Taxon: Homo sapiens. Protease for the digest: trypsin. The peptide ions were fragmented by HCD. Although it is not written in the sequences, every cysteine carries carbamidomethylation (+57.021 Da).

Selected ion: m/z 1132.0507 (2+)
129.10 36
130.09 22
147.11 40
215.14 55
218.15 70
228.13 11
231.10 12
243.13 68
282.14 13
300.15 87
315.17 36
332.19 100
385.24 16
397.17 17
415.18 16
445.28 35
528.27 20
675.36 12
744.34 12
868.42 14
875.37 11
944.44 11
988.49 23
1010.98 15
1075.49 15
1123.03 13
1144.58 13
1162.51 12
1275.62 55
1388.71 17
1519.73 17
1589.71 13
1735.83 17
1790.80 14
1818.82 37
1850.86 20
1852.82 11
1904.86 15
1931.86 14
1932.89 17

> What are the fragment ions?
147.11 is y1, 218.15 is y2, 332.19 is y3, 445.28 is y4, 675.36 is y6, 988.49 is y9, 1388.71 is y12, 1735.83 is y15, 868.42 is y15 2+, 1850.86 is y16, 243.13 is b2, 300.15 is b3, 528.27 is b5, 744.34 is b7, 875.37 is b8, 1275.62 is b11, 1818.82 is b16, 129.10 is y1-H2O, 130.09 is y1-NH3, 315.17 is y3-NH3, 282.14 is b3-H2O, 215.14 is a2, 228.13 is internal IN, 231.10 is internal ET, 415.18 is internal EGLD

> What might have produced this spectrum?
IEGLDSEMIMRPSETEINAK
Chance of being right: 0.99

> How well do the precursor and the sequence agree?
With a calculated m/z of 1132.0509, the error comes to -0.1 ppm.